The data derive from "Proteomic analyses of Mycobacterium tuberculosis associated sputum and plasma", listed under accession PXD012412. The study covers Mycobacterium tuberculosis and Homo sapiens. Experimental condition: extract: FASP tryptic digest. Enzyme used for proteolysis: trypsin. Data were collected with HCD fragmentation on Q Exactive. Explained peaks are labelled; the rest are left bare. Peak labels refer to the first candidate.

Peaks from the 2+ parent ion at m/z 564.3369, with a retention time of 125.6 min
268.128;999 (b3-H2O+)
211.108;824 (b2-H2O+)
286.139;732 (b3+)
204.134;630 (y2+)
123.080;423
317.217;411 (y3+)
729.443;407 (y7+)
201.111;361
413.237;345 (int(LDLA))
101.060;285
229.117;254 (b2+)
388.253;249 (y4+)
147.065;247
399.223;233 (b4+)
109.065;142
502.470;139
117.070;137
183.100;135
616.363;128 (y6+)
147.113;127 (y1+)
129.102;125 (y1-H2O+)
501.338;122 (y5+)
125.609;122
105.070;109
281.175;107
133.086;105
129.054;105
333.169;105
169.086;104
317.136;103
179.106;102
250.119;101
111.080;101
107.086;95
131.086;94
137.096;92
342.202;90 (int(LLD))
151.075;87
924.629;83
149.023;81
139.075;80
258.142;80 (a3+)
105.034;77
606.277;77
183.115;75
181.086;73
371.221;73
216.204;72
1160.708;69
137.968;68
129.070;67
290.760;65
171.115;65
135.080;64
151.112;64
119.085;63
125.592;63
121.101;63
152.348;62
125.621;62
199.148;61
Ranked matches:
* (fo)-LSGLLDLALGK [good]
Modifications: formylation on the N-terminus
Calculated mass: 1126.6598 Da
Intensity explained: 54%
Backbone bonds with an ion: 9 of 10
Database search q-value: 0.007
Protein: Alpha-amylase 1A (AMY1A, P0DUB6)
Residues whose order the peaks leave open: L1-S2